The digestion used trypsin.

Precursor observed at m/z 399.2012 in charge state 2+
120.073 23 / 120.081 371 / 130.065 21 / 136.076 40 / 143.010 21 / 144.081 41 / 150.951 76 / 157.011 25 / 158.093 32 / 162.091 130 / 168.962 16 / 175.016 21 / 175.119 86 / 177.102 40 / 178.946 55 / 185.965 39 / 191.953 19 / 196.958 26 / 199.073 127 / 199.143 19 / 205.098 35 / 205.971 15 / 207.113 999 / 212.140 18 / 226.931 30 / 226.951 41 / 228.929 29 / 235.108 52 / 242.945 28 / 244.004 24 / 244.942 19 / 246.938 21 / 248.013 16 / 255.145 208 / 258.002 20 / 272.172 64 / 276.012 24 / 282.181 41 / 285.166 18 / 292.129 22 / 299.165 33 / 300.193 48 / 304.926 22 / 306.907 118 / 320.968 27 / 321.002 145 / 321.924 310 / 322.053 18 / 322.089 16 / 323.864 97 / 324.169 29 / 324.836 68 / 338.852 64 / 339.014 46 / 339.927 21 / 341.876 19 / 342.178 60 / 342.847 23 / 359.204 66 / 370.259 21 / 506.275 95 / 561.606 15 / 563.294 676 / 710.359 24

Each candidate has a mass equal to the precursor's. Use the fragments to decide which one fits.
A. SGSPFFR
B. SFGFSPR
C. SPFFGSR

Chosen: B (SFGFSPR).

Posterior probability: 0.99
Ions assigned:
  120.081 Imm-F
  158.093 y1-NH3
  175.119 y1
  177.102 internal FG-CO
  205.098 internal FG
  207.113 a2
  235.108 b2
  255.145 y2-NH3
  272.172 y2
  292.129 b3
  342.178 y3-NH3
  359.204 y3
  506.275 y4
  563.294 y5
  710.359 y6